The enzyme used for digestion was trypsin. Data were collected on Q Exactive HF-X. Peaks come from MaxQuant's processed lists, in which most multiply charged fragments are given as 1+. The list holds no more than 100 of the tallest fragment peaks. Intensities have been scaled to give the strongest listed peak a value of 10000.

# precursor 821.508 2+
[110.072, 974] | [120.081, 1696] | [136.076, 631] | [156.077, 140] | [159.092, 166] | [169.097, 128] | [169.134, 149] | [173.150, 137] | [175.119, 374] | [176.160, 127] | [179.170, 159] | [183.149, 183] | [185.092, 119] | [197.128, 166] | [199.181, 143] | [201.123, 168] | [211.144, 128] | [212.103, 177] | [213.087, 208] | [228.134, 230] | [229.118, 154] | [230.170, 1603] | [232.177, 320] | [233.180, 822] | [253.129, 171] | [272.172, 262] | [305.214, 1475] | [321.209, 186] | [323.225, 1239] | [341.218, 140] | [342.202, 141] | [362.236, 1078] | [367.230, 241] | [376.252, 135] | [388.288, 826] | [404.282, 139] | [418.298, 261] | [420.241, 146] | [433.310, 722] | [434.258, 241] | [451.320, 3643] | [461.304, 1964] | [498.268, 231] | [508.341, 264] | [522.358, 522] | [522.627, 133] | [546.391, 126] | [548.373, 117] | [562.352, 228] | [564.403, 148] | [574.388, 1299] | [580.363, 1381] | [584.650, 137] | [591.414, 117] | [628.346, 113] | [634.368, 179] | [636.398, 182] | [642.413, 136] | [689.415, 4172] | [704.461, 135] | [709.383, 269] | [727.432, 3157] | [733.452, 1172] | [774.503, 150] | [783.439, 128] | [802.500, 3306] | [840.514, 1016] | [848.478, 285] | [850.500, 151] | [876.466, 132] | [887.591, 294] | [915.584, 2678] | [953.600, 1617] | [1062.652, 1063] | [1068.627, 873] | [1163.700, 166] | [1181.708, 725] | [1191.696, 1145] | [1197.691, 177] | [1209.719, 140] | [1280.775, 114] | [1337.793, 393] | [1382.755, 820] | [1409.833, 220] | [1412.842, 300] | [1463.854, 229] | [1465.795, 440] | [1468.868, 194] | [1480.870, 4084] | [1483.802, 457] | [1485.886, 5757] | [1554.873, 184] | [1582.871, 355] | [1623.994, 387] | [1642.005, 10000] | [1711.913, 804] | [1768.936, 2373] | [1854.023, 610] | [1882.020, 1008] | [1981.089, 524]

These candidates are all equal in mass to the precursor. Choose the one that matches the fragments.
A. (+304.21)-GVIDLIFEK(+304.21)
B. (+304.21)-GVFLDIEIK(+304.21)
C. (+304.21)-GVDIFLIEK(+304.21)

(+304.21)-GVIDLIFEK(+304.21), choice A.

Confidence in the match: firm, 99%
Peak identities:
  451.32 y1
  580.36 y2
  727.43 y3
  840.51 y4
  953.60 y5
  1068.63 y6
  1181.71 y7
  1280.78 y8
  362.24 b1
  461.30 b2
  574.39 b3
  689.42 b4
  802.50 b5
  915.58 b6
  1062.65 b7
  1191.70 b8
  562.35 y2-H2O
  1163.70 y7-H2O
  433.31 a2
  546.39 a3
  774.50 a5
  887.59 a6
  1642.01 precursor
  201.12 int(ID-CO)
  229.12 int(ID)
  342.20 int(IDL)
  120.08 immonium F
  305.21 cleaved tag